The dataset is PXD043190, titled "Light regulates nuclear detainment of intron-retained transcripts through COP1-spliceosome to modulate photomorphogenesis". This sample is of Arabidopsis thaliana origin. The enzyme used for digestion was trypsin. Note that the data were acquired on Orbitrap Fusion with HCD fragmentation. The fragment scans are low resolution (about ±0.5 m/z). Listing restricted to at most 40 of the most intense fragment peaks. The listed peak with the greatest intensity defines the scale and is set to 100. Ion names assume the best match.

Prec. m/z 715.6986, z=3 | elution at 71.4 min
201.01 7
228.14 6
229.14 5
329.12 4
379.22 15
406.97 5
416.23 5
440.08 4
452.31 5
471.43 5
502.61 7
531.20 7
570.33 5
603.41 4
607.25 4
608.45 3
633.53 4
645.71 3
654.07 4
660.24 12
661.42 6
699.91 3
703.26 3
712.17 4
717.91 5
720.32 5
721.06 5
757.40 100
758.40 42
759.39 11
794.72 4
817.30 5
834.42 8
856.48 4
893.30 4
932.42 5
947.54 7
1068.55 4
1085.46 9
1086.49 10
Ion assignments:
416.23	y3 +QLR
531.20	y4 +D
660.24	y5 +E
757.40	y6 +P
379.22	y6²⁺
1085.46	y9 +DNV
201.01	b2 +SL
607.25	b5 +YDQ
720.32	b6 +I
834.42	b7 +N
947.54	b8 +L
703.26	b6-NH3
817.30	b7-NH3
661.42	y5 13C
758.40	y6 13C
What it could be:
1. SLYDQINLIDNVPEDQLR	0.99
Calculated monoisotopic mass: 2144.0750 Da; Mass error: -0.5 ppm; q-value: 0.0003; Cleavage: one end was not made by the enzyme; Residues the ladder does not order: S1-L2, Y3-Q5, D10-V12, Q16-R18